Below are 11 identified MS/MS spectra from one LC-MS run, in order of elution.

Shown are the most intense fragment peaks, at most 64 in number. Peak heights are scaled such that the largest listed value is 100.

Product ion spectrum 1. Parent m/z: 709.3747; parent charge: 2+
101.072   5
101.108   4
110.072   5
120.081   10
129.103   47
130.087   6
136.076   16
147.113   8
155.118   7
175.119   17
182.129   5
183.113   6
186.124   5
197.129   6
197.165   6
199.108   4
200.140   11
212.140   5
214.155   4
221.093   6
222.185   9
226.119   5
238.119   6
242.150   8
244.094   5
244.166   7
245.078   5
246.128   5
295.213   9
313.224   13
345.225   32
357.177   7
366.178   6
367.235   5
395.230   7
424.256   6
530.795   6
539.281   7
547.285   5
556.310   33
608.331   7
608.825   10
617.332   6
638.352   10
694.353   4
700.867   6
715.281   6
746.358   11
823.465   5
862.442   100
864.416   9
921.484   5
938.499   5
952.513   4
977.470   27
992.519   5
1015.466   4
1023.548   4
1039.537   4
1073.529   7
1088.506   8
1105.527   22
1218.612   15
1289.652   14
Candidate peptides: {"KAIQDPAFSDGIR": "very strong, 99%"}
Chemical formula: C62H100N18O20
Calculated mass: 1416.7361 Da
Matched intensity: 58%
From protein: E3 ubiquitin-protein ligase HUWE1 (HUWE1, Q7Z6Z7)
Fragment assignments: 101.07 Q immonium | 101.11 a(1) | 120.08 F immonium | 175.12 y(1) | 182.13 b(2)-H2O | 183.11 b(2)-NH3 | 200.14 b(2) | 214.16 int IQ-CO | 242.15 int IQ | 244.09 int QD | 295.21 b(3)-H2O | 313.22 b(3) | 345.23 y(3) | 357.18 int IQD | 424.26 b(4)-NH3 | 539.28 b(5)-NH3 | 547.29 y(5) | 556.31 b(5) | 694.35 y(6) | 700.87 precursor-NH3++ | 862.44 y(8) | 977.47 y(9) | 1073.53 b(10) | 1088.51 y(10)-NH3 | 1105.53 y(10) | 1218.61 y(11) | 1289.65 y(12)

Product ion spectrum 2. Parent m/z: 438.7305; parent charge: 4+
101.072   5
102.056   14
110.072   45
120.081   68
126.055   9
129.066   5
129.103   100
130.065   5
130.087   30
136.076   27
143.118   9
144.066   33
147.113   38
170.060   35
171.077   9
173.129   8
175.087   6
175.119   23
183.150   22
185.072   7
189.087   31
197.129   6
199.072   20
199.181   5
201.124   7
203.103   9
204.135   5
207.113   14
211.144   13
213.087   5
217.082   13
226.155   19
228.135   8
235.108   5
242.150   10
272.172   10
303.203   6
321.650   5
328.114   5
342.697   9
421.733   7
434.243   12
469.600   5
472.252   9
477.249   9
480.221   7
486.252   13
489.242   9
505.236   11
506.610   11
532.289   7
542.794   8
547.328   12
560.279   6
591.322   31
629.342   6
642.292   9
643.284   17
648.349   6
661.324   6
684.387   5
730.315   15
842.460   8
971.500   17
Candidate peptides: {"DTEPKPLEGTHLMGVK": "very strong, 99%"}
Chemical formula: C76H126N20O25S
Calculated mass: 1750.8924 Da
Matched intensity: 46%
From protein: Ferroportin (SLC40A1, Q9NP59)
Fragment assignments: 102.06 E immonium | 110.07 H immonium | 129.10 y(1)-H2O | 130.09 y(1)-NH3 | 147.11 y(1) | 189.09 a(2) | 199.07 b(2)-H2O | 217.08 b(2) | 303.20 y(3) | 328.11 b(3)-H2O | 342.70 y(6)++ | 421.73 y(8)++ | 434.24 y(4) | 469.60 y(13)+++ | 477.25 y(9)-H2O++ | 486.25 y(9)++ | 542.79 y(10)++ | 547.33 y(5) | 591.32 y(11)++ | 684.39 y(6) | 842.46 y(8) | 971.50 y(9)

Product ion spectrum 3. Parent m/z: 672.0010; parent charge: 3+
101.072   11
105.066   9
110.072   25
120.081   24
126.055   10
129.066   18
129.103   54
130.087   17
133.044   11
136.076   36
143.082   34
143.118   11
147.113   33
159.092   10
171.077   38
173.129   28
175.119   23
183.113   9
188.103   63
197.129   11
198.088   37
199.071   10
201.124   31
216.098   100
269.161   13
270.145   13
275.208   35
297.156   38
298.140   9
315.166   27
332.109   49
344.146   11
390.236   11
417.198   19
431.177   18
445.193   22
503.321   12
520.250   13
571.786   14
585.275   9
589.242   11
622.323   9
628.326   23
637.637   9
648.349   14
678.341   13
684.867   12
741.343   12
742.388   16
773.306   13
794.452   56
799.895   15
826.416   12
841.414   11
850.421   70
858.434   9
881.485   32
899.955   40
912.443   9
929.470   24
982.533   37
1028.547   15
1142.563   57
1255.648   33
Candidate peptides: {"NTVTDDILC[+57.0215]TSPGHLDKK": "very strong, 99%"}
Chemical formula: C84H140N24O31S
Calculated mass: 2012.9837 Da
Matched intensity: 74%
From protein: SLIT and NTRK-like protein 6 (SLITRK6, Q9H5Y7)
Fragment assignments: 110.07 H immonium | 129.10 y(1)-H2O | 130.09 y(1)-NH3 | 133.04 C(cam) immonium | 147.11 y(1) | 173.13 int TV-CO | 183.11 int TV-H2O | 188.10 a(2) | 198.09 b(2)-H2O | 199.07 b(2)-NH3 | 201.12 int TV | 216.10 b(2) | 275.21 y(2) | 297.16 b(3)-H2O | 298.14 b(3)-NH3 | 315.17 b(3) | 332.11 int TDD | 344.15 int DDI | 390.24 y(3) | 417.20 int TVTD | 431.18 int VTDD | 445.19 int TDDI | 503.32 y(4) | 520.25 int PGHLD | 571.79 y(10)++ | 628.33 y(11)++ | 648.35 int PGHLDK | 684.87 y(12)++ | 741.34 b(7)-H2O | 742.39 y(13)++ | 794.45 y(7) | 799.90 y(14)++ | 841.41 y(15)-H2O++ | 850.42 y(15)++ | 881.49 y(8) | 899.96 y(16)++ | 982.53 y(9) | 1142.56 y(10) | 1255.65 y(11)

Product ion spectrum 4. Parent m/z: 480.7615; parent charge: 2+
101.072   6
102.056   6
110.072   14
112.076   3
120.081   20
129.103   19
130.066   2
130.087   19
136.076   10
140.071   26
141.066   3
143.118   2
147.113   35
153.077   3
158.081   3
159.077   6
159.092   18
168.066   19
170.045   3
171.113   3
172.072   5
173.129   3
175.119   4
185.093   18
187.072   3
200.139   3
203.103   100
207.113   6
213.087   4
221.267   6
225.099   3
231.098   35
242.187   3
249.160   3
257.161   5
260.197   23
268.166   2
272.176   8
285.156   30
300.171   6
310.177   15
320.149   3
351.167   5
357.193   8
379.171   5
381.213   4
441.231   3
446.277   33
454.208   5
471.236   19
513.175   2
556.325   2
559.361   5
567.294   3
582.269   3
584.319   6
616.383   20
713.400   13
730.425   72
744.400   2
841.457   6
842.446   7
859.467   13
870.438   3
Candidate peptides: {"TENGLWLK": "very strong, 99%"}
Chemical formula: C44H69N11O13
Calculated mass: 959.5076 Da
Matched intensity: 68%
From protein: Ultra-long-chain fatty acid omega-hydroxylase (CYP4F22, Q6NT55)
Fragment assignments: 102.06 E immonium | 129.10 y(1)-H2O | 130.09 y(1)-NH3 | 143.12 int GL-CO | 147.11 y(1) | 159.09 W immonium | 171.11 int GL | 172.07 int NG | 203.10 a(2) | 213.09 b(2)-H2O | 231.10 b(2) | 242.19 y(2)-H2O | 260.20 y(2) | 272.18 int LW-CO | 285.16 int NGL | 300.17 int LW | 357.19 int GLW | 446.28 y(3) | 471.24 int NGLW | 559.36 y(4) | 616.38 y(5) | 713.40 y(6)-NH3 | 730.43 y(6) | 841.46 y(7)-H2O | 842.45 y(7)-NH3 | 859.47 y(7)

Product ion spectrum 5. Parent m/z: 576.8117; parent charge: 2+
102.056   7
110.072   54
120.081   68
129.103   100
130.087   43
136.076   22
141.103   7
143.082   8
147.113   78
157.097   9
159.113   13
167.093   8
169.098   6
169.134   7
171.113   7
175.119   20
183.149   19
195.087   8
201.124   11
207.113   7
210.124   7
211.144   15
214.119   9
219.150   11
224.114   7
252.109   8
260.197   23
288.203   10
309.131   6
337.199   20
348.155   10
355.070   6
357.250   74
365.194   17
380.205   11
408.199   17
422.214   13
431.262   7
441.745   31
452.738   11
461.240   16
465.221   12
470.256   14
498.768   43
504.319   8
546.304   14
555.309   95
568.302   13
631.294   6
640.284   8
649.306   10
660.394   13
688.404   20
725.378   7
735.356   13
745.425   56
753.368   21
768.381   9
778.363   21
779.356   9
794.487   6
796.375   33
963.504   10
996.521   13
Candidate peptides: {"[+43.0058]-LGGHGPSFPLK": "very strong, 99%"}
Chemical formula: C53H81N15O14
Calculated mass: 1151.6087 Da
Matched intensity: 65%
From protein: X-ray repair cross-complementing protein 5 (XRCC5, P13010)
Fragment assignments: 110.07 H immonium | 120.08 F immonium | 129.10 a(1) | 130.09 y(1)-NH3 | 147.11 y(1) | 157.10 b(1) | 167.09 int GH-CO | 183.15 int PL-CO | 195.09 int GH | 211.14 int PL | 214.12 b(2) | 252.11 int GGH | 260.20 y(2) | 309.13 int GGHG | 357.25 y(3) | 380.21 a(4) | 408.20 b(4) | 441.75 y(8)++ | 465.22 b(5) | 470.26 y(9)++ | 498.77 y(10)++ | 504.32 y(4) | 568.30 precursor-NH3++ | 631.29 b(7)-H2O | 649.31 b(7) | 688.40 y(6) | 745.43 y(7) | 768.38 a(8) | 778.36 b(8)-H2O | 796.38 b(8) | 996.52 y(10)

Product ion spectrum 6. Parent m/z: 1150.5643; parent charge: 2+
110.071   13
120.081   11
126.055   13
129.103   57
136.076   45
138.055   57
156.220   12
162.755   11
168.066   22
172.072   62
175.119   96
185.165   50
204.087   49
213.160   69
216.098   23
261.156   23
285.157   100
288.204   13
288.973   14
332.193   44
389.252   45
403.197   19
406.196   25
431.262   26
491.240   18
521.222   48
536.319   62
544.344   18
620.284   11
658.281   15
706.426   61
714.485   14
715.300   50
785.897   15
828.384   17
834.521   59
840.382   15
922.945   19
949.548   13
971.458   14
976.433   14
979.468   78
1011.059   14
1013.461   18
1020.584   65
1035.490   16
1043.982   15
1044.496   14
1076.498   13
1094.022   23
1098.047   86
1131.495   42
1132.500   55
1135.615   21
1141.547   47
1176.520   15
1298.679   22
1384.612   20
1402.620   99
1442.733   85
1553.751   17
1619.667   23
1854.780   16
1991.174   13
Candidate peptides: {"IVENGSEQGSYDADKGIFTIR picked at isotope +1": "strong, 90%"}
Chemical formula: C99H155N27O36
Calculated mass: 2298.1128 Da
Matched intensity: 44%
From protein: Protein SHQ1 homolog (SHQ1, Q6PI26)
Fragment assignments: 120.08 F immonium | 136.08 Y immonium | 172.07 int NG | 175.12 y(1) | 185.17 a(2) | 213.16 b(2) | 288.20 y(2) | 389.25 y(3) | 536.32 y(4) | 706.43 y(6) | 785.90 y(14)++ | 834.52 y(7) | 840.38 b(8)-NH3 | 949.55 y(8) | 979.47 y(18)++ | 1020.58 y(9) | 1043.98 y(19)++ | 1135.62 y(10) | 1141.55 precursor-NH3++ | 1298.68 y(11) | 1442.73 y(13) | 1553.75 y(14)-NH3

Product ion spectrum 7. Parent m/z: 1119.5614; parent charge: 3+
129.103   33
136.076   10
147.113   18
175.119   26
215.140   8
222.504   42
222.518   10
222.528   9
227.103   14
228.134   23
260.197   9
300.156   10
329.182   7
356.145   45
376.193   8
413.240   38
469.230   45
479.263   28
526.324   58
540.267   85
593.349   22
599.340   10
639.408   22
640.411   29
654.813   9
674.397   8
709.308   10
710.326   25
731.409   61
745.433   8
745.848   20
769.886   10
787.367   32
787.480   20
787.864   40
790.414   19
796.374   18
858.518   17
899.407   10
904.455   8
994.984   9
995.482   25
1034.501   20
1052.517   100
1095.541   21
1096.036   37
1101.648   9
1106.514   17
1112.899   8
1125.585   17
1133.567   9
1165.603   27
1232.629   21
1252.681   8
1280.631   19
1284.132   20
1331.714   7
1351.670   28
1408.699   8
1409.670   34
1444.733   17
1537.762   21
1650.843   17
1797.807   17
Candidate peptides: {"[+42.0106]-EGEIAIHNSDGQQATILKEDLPGFVFESNR": "strong, 90%"}
Chemical formula: C146H226N40O51
Calculated mass: 3355.6321 Da
Matched intensity: 25%
From protein: E3 ubiquitin-protein ligase HECTD1 (HECTD1, Q9ULT8)
Fragment assignments: 175.12 y(1) | 300.16 int GEI | 376.19 y(3) | 469.23 y(8)-H2O++ | 1034.50 y(9)-H2O | 1052.52 y(9) | 1165.60 y(10) | 1280.63 y(11) | 1351.67 y(24)++ | 1409.67 y(12) | 1537.76 y(13) | 1650.84 y(14)

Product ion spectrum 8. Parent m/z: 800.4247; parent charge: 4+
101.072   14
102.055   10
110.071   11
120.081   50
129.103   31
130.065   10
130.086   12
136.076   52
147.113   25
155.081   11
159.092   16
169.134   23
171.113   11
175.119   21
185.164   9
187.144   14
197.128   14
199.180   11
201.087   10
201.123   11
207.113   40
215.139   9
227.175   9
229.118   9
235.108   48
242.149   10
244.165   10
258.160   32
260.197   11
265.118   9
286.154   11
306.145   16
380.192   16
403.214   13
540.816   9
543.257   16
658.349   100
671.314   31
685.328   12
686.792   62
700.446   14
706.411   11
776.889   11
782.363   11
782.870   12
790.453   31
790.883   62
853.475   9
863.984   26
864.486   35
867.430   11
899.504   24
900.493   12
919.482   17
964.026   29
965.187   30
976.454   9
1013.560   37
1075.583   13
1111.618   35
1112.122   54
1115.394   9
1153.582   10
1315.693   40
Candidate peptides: {"AYAPGGPAYQPVVEAFGTDILHKDGIINRK picked at isotope +1": "strong, 90%"}
Chemical formula: C146H225N39O42
Calculated mass: 3196.6669 Da
Matched intensity: 47%
From protein: Bifunctional coenzyme A synthase (COASY, Q13057)
Fragment assignments: 101.07 Q immonium | 102.06 E immonium | 110.07 H immonium | 120.08 F immonium | 129.10 y(1)-H2O | 130.09 y(1)-NH3 | 136.08 Y immonium | 147.11 y(1) | 207.11 a(2) | 235.11 b(2) | 306.15 b(3) | 380.19 int PGGPA | 540.82 y(9)++ | 543.26 int PGGPAY | 685.33 b(8) | 700.45 y(6) | 790.45 y(14)++ | 863.98 y(15)++ | 864.49 y(15)++ iso1 | 899.50 y(16)++ | 964.03 y(17)++ | 976.45 b(10) | 1013.56 y(18)++ | 1111.62 y(20)++ | 1112.12 y(20)++ iso1

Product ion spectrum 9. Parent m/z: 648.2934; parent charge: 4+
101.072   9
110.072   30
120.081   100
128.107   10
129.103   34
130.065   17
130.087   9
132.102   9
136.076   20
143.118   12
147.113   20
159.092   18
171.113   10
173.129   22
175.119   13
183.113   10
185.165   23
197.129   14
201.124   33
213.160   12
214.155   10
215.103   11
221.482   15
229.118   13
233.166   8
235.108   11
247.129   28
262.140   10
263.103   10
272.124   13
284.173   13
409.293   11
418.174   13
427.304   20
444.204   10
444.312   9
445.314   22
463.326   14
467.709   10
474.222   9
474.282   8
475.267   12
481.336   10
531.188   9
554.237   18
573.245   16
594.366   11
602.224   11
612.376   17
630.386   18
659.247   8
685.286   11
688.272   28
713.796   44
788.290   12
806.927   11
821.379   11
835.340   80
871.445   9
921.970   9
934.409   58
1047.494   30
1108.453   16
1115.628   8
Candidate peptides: {"QLLHWC[+57.0215]GDDFDGVIVFDEC[+57.0215]HK": "strong, 90%"}
Chemical formula: C115H164N30O35S2
Calculated mass: 2589.1417 Da
Matched intensity: 58%
From protein: Protein strawberry notch homolog 1 (SBNO1, A3KN83)
Fragment assignments: 101.07 a(1) | 110.07 H immonium | 120.08 F immonium | 129.10 y(1)-H2O | 130.09 y(1)-NH3 | 147.11 y(1) | 159.09 W immonium | 185.17 int VI-CO | 213.16 int VI | 214.16 a(2) | 235.11 int DF-CO | 263.10 int DF | 272.12 int DGV | 284.17 y(2) | 418.17 y(6)++ | 444.20 y(3) | 467.71 y(7)++ | 474.28 b(4)-H2O | 475.27 b(4)-NH3 | 554.24 b(9)-H2O++ | 573.25 y(4) | 685.29 b(11)-H2O++ | 688.27 y(5) | 713.80 b(12)-H2O++ | 835.34 y(6) | 934.41 y(7) | 1047.49 y(8) | 1108.45 b(9)-NH3

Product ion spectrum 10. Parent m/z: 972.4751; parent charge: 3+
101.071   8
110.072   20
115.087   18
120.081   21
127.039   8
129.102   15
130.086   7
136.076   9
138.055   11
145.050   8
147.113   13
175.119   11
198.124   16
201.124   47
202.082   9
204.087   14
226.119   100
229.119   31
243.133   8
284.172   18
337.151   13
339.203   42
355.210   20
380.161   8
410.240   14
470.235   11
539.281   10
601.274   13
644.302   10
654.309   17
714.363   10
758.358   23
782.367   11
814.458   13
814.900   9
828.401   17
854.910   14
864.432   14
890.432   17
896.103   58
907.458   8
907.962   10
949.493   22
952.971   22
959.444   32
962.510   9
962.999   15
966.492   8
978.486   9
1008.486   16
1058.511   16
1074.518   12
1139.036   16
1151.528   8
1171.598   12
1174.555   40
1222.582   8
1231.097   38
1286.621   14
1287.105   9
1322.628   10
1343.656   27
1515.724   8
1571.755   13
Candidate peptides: {"VEPQLAEDQPVHGDLDLVMNLMDAHK picked at isotope +1": "strong, 90%"}
Chemical formula: C125H200N34O42S2
Calculated mass: 2913.4001 Da
Matched intensity: 72%
From protein: Microtubule-actin cross-linking factor 1, isoforms 6/7 (MACF1, O94854)
Fragment assignments: 101.07 Q immonium | 110.07 H immonium | 129.10 y(1)-H2O | 130.09 y(1)-NH3 | 147.11 y(1) | 198.12 int PQ-CO | 201.12 a(2) | 226.12 int PQ | 229.12 b(2) | 284.17 y(2) | 339.20 int PQL | 355.21 y(3) | 410.24 int PQLA | 470.24 y(4) | 539.28 int PQLAE | 601.27 y(5) | 654.31 int PQLAED | 714.36 y(6) | 758.36 b(14)++ | 814.90 b(15)++ | 828.40 y(7) | 854.91 y(15)++ | 896.10 y(24)+++ | 952.97 y(17)++ | 959.44 y(8) | 978.49 b(18)++ | 1008.49 y(18)-NH3++ | 1058.51 y(9) | 1074.52 y(19)++ | 1139.04 y(20)++ | 1171.60 y(10) | 1174.56 y(21)++ | 1222.58 y(22)-NH3++ | 1231.10 y(22)++ | 1286.62 y(11) | 1343.66 b(12) | 1571.76 y(14)

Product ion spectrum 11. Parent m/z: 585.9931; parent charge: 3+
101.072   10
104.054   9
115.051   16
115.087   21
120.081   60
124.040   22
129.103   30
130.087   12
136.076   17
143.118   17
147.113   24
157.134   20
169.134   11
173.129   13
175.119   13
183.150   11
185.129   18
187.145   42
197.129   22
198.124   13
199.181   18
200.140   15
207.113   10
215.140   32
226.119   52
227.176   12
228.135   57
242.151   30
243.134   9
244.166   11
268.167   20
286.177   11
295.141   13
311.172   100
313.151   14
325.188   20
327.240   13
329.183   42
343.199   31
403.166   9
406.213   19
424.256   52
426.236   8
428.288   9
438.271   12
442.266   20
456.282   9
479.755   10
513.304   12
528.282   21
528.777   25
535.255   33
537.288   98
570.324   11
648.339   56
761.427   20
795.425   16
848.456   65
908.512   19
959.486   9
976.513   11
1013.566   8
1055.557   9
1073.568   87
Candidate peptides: {"[+43.0058]-AITIAGIPQSIIEC[+57.0215]VK": "very strong, 99%"}
Chemical formula: C77H134N20O24S
Calculated mass: 1754.9601 Da
Matched intensity: 79%
From protein: Poly(rC)-binding protein 2 (PCBP2, Q15366)
Fragment assignments: 101.07 Q immonium | 115.05 b(1) | 129.10 y(1)-H2O | 130.09 y(1)-NH3 | 147.11 y(1) | 157.13 int IA-CO | 185.13 int IA | 187.15 int IT-CO | 197.13 int IT-H2O | 198.12 int PQ-CO | 199.18 int II-CO | 200.14 a(2) | 215.14 int IT | 226.12 int PQ | 227.18 int II | 228.14 b(2) | 242.15 int IAG | 243.13 int IE | 268.17 int GIP | 286.18 int TIA | 295.14 int PQS-H2O | 311.17 b(3)-H2O | 313.15 int PQS | 329.18 b(3) | 343.20 int TIAG | 403.17 int IEC[+57.0215] | 406.21 y(3) | 424.26 b(4)-H2O | 426.24 int IPQS | 442.27 b(4) | 479.76 y(8)-H2O++ | 513.30 b(5) | 528.28 y(9)-H2O++ | 528.78 y(9)-NH3++ | 535.26 y(4) | 537.29 y(9)++ | 570.32 b(6) | 648.34 y(5) | 761.43 y(6) | 848.46 y(7) | 959.49 y(8)-NH3 | 976.51 y(8) | 1055.56 y(9)-H2O | 1073.57 y(9)

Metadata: The origin of the sample is Homo sapiens. Recorded for this sample: material: bladder tissue; method: LC-MS/MS, Q Exactive HF. Proteins were subjected to digestion with trypsin. Tandem mass spectra were obtained by HCD.